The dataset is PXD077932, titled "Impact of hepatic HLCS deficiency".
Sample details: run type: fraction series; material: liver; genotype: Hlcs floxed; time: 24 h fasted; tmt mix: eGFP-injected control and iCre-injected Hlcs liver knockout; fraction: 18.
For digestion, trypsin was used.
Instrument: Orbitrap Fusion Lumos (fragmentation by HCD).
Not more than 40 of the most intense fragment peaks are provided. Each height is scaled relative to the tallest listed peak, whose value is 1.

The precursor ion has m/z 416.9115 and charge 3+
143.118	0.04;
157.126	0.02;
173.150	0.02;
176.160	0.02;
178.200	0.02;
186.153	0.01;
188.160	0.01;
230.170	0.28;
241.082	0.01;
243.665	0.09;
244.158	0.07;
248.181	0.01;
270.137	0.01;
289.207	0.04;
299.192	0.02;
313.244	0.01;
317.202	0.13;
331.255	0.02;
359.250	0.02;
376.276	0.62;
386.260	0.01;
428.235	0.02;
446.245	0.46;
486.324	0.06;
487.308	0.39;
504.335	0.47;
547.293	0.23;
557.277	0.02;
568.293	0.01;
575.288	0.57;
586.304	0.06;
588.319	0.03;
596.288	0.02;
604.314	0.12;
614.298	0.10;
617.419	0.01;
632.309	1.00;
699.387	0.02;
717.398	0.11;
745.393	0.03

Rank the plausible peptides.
{"[TMT6plex]-SEEGLQK[TMT6plex]": "99%"}

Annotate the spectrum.
376.28 [y(1)] | 504.34 [y(2)] | 617.42 [y(3)] | 317.20 [b(1)] | 446.25 [b(2)] | 575.29 [b(3)] | 632.31 [b(4)] | 745.39 [b(5)] | 359.25 [y(1)-NH3] | 486.32 [y(2)-H2O] | 487.31 [y(2)-NH3] | 244.16 [y(2)-NH3^2] | 428.24 [b(2)-H2O] | 557.28 [b(3)-H2O] | 614.30 [b(4)-H2O] | 289.21 [a(1)] | 547.29 [a(3)] | 604.31 [a(4)] | 717.40 [a(5)] | 230.17 [tag ion]

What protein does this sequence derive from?
11-beta-hydroxysteroid dehydrogenase 1 (Hsd11b1, P50172), residues 67 to 73.

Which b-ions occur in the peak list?
b1, b2, b3, b4 and b5.

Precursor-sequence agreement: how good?
The error is 0.0 ppm relative to the theoretical m/z of 416.9115.